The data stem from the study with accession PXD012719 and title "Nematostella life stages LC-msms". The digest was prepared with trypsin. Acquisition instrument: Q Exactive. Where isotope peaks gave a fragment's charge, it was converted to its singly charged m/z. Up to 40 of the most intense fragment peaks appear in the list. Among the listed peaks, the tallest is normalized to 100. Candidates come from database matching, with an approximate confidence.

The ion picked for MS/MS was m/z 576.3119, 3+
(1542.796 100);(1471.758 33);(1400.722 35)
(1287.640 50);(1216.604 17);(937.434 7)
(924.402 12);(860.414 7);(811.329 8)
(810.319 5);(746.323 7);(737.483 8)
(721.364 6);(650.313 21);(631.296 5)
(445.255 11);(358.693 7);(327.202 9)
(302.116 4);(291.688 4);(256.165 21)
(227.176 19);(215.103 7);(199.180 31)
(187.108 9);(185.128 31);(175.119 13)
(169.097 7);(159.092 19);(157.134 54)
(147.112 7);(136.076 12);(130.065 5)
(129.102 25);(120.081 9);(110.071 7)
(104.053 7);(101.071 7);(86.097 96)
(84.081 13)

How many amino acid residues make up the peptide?
A total of 17 residues.

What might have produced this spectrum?
AIAAIASQIGDRDNGVR (confident, 99%)

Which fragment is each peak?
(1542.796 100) [y15];(1471.758 33) [y14];(1400.722 35) [y13]
(1287.640 50) [y12];(1216.604 17) [y11];(937.434 7) [?]
(924.402 12) [?];(860.414 7) [?];(811.329 8) [?]
(810.319 5) [?];(746.323 7) [?];(737.483 8) [?]
(721.364 6) [?];(650.313 21) [?];(631.296 5) [?]
(445.255 11) [y4];(358.693 7) [y6++];(327.202 9) [b4]
(302.116 4) [?];(291.688 4) [?];(256.165 21) [b3]
(227.176 19) [?];(215.103 7) [?];(199.180 31) [?]
(187.108 9) [?];(185.128 31) [b2];(175.119 13) [y1]
(169.097 7) [?];(159.092 19) [?];(157.134 54) [a2]
(147.112 7) [?];(136.076 12) [?];(130.065 5) [?]
(129.102 25) [?];(120.081 9) [?];(110.071 7) [?]
(104.053 7) [?];(101.071 7) [imm. Q];(86.097 96) [imm. L/I]
(84.081 13) [?]

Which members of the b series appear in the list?
b2, b3 and b4.

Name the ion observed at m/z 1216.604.
The ion y11 gives the peak at m/z 1216.604; it corresponds to the last 11 residues (SQIGDRDNGVR), charge 1+.